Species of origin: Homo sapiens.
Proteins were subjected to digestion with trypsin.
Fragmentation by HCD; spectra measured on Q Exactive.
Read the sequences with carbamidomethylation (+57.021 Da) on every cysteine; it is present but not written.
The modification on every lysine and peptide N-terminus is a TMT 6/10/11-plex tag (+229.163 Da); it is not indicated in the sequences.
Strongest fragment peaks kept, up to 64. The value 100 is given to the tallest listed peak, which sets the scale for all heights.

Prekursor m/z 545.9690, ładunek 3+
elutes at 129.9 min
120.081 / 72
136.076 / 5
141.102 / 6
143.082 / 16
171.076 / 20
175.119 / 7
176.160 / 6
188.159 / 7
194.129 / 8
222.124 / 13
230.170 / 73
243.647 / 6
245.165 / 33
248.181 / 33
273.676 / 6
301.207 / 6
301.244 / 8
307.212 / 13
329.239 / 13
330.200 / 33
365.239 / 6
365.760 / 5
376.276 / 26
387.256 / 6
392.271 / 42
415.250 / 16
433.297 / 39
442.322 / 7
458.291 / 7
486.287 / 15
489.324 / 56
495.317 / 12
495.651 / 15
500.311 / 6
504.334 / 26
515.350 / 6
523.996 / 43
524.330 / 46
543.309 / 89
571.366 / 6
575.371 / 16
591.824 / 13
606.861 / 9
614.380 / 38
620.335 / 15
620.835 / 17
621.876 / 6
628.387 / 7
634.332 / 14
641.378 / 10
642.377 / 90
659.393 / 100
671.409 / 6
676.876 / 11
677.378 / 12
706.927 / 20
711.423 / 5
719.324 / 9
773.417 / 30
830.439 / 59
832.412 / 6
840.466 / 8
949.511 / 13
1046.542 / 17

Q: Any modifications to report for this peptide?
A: Modified: yes (oxidation on P9 and oxidation on P11).

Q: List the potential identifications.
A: GQAGVMGFP(+15.99)GP(+15.99)K (confidence 90%)

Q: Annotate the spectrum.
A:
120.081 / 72 imm. F
136.076 / 5 n/a
141.102 / 6 n/a
143.082 / 16 int P(+15.99)G-28
171.076 / 20 int P(+15.99)G
175.119 / 7 n/a
176.160 / 6 n/a
188.159 / 7 n/a
194.129 / 8 n/a
222.124 / 13 n/a
230.170 / 73 tag ion
243.647 / 6 n/a
245.165 / 33 y(2)(2+)
248.181 / 33 n/a
273.676 / 6 y(3)(2+)
301.207 / 6 n/a
301.244 / 8 n/a
307.212 / 13 n/a
329.239 / 13 n/a
330.200 / 33 y(4)(2+)
365.239 / 6 n/a
365.760 / 5 n/a
376.276 / 26 y(1)
387.256 / 6 a(2)
392.271 / 42 n/a
415.250 / 16 b(2)
433.297 / 39 n/a
442.322 / 7 n/a
458.291 / 7 a(3)
486.287 / 15 b(3)
489.324 / 56 y(2)
495.317 / 12 n/a
495.651 / 15 n/a
500.311 / 6 n/a
504.334 / 26 n/a
515.350 / 6 n/a
523.996 / 43 n/a
524.330 / 46 n/a
543.309 / 89 b(4)
571.366 / 6 n/a
575.371 / 16 n/a
591.824 / 13 n/a
606.861 / 9 n/a
614.380 / 38 a(5)
620.335 / 15 n/a
620.835 / 17 n/a
621.876 / 6 n/a
628.387 / 7 n/a
634.332 / 14 n/a
641.378 / 10 y(4)-18
642.377 / 90 b(5)
659.393 / 100 y(4)
671.409 / 6 n/a
676.876 / 11 n/a
677.378 / 12 n/a
706.927 / 20 n/a
711.423 / 5 n/a
719.324 / 9 n/a
773.417 / 30 b(6)
830.439 / 59 b(7)
832.412 / 6 n/a
840.466 / 8 n/a
949.511 / 13 n/a
1046.542 / 17 n/a

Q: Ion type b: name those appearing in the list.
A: b2, b3, b4, b5, b6 and b7.

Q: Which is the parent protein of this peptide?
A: Collagen alpha-1(I) chain (COL1A1, P02452), residues 575 to 586.

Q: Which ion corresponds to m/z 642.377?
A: Identity of m/z 642.377: b(5) - the first 5 residues (GQAGV), charge 1+.